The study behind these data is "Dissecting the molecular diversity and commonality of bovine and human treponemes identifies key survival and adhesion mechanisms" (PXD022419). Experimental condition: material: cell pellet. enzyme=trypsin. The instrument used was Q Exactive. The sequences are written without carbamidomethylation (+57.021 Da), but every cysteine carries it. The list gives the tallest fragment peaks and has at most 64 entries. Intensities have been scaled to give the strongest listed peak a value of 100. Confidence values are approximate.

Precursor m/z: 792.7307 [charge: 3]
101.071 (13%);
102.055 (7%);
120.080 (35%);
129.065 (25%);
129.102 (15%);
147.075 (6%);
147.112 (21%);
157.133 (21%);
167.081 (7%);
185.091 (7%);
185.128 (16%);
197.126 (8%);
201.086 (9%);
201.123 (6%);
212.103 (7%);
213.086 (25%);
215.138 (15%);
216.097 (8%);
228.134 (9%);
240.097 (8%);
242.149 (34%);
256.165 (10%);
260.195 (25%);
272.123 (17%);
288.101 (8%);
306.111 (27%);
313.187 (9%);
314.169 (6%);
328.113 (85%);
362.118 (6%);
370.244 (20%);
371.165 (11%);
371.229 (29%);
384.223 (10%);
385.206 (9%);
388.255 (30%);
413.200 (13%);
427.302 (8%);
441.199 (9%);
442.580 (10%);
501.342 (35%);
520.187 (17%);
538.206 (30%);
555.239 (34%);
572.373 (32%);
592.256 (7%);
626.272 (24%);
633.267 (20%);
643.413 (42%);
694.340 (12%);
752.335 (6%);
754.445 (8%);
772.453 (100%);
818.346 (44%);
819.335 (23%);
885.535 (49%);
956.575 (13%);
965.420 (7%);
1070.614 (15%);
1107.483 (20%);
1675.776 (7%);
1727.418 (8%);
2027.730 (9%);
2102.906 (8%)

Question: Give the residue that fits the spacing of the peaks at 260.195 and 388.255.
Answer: The spacing comes out at 128.060. That corresponds to glutamine (Q), residue mass 128.059.

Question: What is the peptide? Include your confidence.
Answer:
  ASM[Oxidation]MTITNPDDLNAIEAALQLK (0.99)

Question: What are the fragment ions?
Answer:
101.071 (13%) Q immonium;
102.055 (7%) E immonium;
120.080 (35%) ?;
129.065 (25%) ?;
129.102 (15%) y1-H2O;
147.075 (6%) ?;
147.112 (21%) y1;
157.133 (21%) int AI-CO;
167.081 (7%) ?;
185.091 (7%) int PD-CO;
185.128 (16%) int AI;
197.126 (8%) int TI-H2O;
201.086 (9%) int EA;
201.123 (6%) ?;
212.103 (7%) int NP;
213.086 (25%) int PD;
215.138 (15%) int TI;
216.097 (8%) int TN;
228.134 (9%) int LN;
240.097 (8%) ?;
242.149 (34%) int LQ;
256.165 (10%) int AAL;
260.195 (25%) y2;
272.123 (17%) int EAA;
288.101 (8%) b3-H2O;
306.111 (27%) b3;
313.187 (9%) int ALQ;
314.169 (6%) int AIE;
328.113 (85%) int PDD;
362.118 (6%) ?;
370.244 (20%) y3-H2O;
371.165 (11%) ?;
371.229 (29%) y3-NH3;
384.223 (10%) int AALQ;
385.206 (9%) int AIEA;
388.255 (30%) y3;
413.200 (13%) ?;
427.302 (8%) ?;
441.199 (9%) int PDDL;
442.580 (10%) ?;
501.342 (35%) y4;
520.187 (17%) b5-H2O;
538.206 (30%) b5;
555.239 (34%) int PDDLN;
572.373 (32%) y5;
592.256 (7%) ?;
626.272 (24%) int PDDLNA;
633.267 (20%) b6-H2O;
643.413 (42%) y6;
694.340 (12%) ?;
752.335 (6%) b7;
754.445 (8%) y7-H2O;
772.453 (100%) y7;
818.346 (44%) ?;
819.335 (23%) ?;
885.535 (49%) y8;
956.575 (13%) y9;
965.420 (7%) ?;
1070.614 (15%) y10;
1107.483 (20%) ?;
1675.776 (7%) ?;
1727.418 (8%) ?;
2027.730 (9%) ?;
2102.906 (8%) ?

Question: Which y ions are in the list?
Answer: y1, y2, y3, y4, y5, y6, y7, y8, y9 and y10.